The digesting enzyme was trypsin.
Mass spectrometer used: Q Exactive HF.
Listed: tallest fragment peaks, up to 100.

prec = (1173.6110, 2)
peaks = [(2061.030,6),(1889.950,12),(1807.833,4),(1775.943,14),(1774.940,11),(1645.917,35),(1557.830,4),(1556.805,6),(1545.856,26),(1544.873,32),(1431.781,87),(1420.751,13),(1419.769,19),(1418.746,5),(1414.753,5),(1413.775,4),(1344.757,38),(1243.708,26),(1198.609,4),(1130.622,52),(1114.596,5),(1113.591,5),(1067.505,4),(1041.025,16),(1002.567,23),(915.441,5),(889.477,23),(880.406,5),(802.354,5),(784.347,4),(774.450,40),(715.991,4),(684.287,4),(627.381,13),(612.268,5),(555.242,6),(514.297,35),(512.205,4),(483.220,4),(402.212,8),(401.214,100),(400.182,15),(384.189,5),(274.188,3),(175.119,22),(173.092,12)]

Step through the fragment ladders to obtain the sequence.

With m/z 1173.6110 and charge 2+, the precursor has a neutral mass of 2345.207 Da.

The y ladder begins at 19.018 (water plus a proton) and is read from the C-terminus:
y1 175.119: +156.101 = R
y3 401.214: +226.095 = a gap that fits E + P (order open)
y4 514.297: +113.083 = L/I
y5 627.381: +113.084 = L/I
y6 774.450: +147.069 = F
y7 889.477: +115.027 = D
y8 1002.567: +113.090 = L/I
y9 1130.622: +128.055 = Q
y10 1243.708: +113.086 = L/I
y11 1344.757: +101.049 = T
y12 1431.781: +87.024 = S
y13 1544.873: +113.092 = L/I
y14 1645.917: +101.044 = T
y15 1774.940: +129.023 = E
y? 2061.030: +286.090 = a gap that this step does not resolve
Whole peptide (MH+) minus the last y ion: 285.18 = a gap that this step does not resolve

b series | from N-terminus | start H+ (1.007):
b2 173.092: +172.085 = a gap that fits A + T (order open)
b? 802.354: +629.262 = a gap that this step does not resolve
b? 915.441: +113.087 = L/I

The complement of y 2061.030 lies 113.10 from b 173.092: L/I

Putting the steps together: (172.085 Da)L(286.090 Da)ETLSTLQLDFLL(226.095 Da)R. This is not a full sequence. L stands for leucine or isoleucine, which have the same mass.

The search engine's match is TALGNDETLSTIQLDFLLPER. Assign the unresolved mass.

- TA: calculated 172.085, observed 172.085
- GND: calculated 286.091, observed 286.090
- PE: calculated 226.095, observed 226.095
Peptide mass: 2345.211 Da (calculated).

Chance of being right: 0.99
Peak annotations: y(3) = 401.214, y(12) = 1431.781, y(9) = 1130.622, y(6) = 774.450, y(11) = 1344.757, y(14) = 1645.917, y(4) = 514.297, y(13) = 1544.873, y(10) = 1243.708, y(7) = 889.477, y(8) = 1002.567, y(1) = 175.119, LGND internal = 400.182, y(15) M+1 = 1775.943, y(5) = 627.381, b(2) = 173.092, y(15) = 1774.940, y(18) = 2061.030, b(6)-NH3 = 555.242, y(12)-NH3 = 1414.753, y(3)-NH3 = 384.189, y(9)-NH3 M+1 = 1114.596, y(9)-NH3 = 1113.591, b(9) = 915.441, b(8) = 802.354, y(12)-H2O = 1413.775, b(7)-NH3 = 684.287, b(12)-H2O = 1198.609, b(8)-H2O = 784.347